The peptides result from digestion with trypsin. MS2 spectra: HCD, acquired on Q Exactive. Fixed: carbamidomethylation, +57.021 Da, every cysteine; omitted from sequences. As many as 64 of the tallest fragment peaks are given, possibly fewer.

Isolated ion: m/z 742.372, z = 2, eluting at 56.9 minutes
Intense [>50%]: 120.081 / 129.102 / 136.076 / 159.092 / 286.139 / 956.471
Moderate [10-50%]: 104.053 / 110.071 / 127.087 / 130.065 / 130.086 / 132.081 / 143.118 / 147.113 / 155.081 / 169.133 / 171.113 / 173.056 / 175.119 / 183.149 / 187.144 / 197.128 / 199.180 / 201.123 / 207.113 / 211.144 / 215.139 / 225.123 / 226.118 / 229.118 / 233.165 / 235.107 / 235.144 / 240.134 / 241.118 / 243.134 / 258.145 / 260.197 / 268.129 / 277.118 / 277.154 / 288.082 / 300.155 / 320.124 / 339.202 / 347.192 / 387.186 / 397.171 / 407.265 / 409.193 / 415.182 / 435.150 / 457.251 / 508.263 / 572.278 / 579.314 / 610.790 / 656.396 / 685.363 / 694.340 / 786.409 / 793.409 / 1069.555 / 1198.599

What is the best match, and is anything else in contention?
DGLELYVDGDFLK, 0.99

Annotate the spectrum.
147.113 [y1] | 260.197 [y2] | 407.265 [y3] | 579.314 [y5] | 694.340 [y6] | 793.409 [y7] | 956.471 [y8] | 1069.555 [y9] | 1198.599 [y10] | 173.056 [b2] | 286.139 [b3] | 415.182 [b4] | 129.102 [y1-H2O] | 130.086 [y1-NH3] | 268.129 [b3-H2O] | 397.171 [b4-H2O] | 258.145 [a3] | 387.186 [a4] | 143.118 [internal GL-CO] | 171.113 [internal GL] | 215.139 [internal LE-CO] | 225.123 [internal LE-H2O] | 243.134 [internal LE] | 277.154 [internal LY] | 288.082 [internal DGD] | 300.155 [internal GLE] | 320.124 [internal GDF] | 435.150 [internal DGDF] | 120.081 [immonium F] | 136.076 [immonium Y]

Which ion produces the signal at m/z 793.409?
m/z 793.409 is assigned as y7, that is, the last 7 residues (VDGDFLK), charge 1+.

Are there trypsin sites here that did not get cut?
None were missed.

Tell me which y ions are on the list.
y1, y2, y3, y5, y6, y7, y8, y9 and y10.